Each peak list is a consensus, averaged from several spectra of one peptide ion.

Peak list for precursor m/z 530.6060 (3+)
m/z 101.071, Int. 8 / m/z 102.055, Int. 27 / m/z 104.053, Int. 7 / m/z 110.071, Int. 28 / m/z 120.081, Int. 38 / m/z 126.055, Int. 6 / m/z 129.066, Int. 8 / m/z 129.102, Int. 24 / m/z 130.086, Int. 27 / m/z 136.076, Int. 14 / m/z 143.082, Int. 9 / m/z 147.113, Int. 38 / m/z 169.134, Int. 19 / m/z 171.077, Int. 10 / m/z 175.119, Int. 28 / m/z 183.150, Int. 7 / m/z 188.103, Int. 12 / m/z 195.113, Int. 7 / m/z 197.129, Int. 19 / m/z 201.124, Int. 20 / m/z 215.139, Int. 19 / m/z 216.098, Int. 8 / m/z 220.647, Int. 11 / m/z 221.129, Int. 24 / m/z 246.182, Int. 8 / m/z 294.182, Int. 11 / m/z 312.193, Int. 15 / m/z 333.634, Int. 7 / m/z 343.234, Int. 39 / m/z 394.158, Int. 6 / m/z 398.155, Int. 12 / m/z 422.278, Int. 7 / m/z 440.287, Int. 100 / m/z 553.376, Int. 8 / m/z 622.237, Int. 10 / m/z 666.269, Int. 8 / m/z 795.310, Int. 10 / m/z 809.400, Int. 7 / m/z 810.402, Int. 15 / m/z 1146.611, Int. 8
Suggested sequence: NTDIAEELELPPVK + a sodium ion in place of a proton (+21.982 Da) (site open)
Chance of being right: 0.99
Matched peaks:
mz,ion
147.113,y1
246.182,y2
343.234,y3
440.287,y4
220.647,y4++
553.376,y5
1146.611,y10
216.098,b2
666.269,b6
795.310,b7
129.102,y1-H2O
130.086,y1-NH3
422.278,y4-H2O
188.103,a2
294.182,internal PPV
394.158,internal E[Cation:Na]EL
102.055,immonium E

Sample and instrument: The material is from Escherichia coli. The fragments were produced by HCD.